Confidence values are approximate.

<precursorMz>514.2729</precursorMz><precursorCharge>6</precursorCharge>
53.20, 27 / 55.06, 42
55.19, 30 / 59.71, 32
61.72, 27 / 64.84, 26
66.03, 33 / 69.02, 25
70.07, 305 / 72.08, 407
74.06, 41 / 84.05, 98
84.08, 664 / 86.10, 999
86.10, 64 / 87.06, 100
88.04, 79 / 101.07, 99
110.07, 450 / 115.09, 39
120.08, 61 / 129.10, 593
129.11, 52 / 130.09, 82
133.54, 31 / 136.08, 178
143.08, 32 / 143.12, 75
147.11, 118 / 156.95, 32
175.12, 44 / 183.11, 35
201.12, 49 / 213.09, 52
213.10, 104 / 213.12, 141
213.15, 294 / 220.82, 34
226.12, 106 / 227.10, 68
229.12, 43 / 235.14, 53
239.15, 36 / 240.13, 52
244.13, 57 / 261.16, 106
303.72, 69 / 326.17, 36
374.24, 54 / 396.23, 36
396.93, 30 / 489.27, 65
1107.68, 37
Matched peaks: 147.11: y(1) +K, 74.06: y(1)++, 261.16: y(2) +N, 374.24: y(3) +I, 489.27: y(4) +D, 396.23: b(7)++, 129.10: y(1)-H2O, 130.09: y(1)-NH3, 244.13: y(2)-NH3, 239.15: b(2)-H2O, 240.13: b(2)-NH3, 120.08: b(2)-H2O++, 115.09: int. AA-CO, 143.08: int. AA, 201.12: int. EV-CO, 227.10: int. PE, 229.12: int. EV, 326.17: int. PEV, 70.07: P immonium, 72.08: V immonium, 84.05: E-H2O immonium, 84.08: K-NH3 immonium, 86.10: L/I immonium, 87.06: N immonium, 88.04: D immonium, 101.07: Q immonium, 110.07: H immonium, 136.08: Y immonium
Call: KQGLNLHVYAGADHNHAAQKPEVLDINK [60%]; alternatively anything else [40%]

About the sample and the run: The sample is from Fructobacillus tropaeoli. Sample details: strain: CRL 2034; material: cell-free extract; medium: MRSf; time: 24 h growth; extract: size-exclusion chromatography selenium peak fraction, trypsin digest. Digestion protease: trypsin. MS/MS on Q Exactive HF, fragmentation by HCD.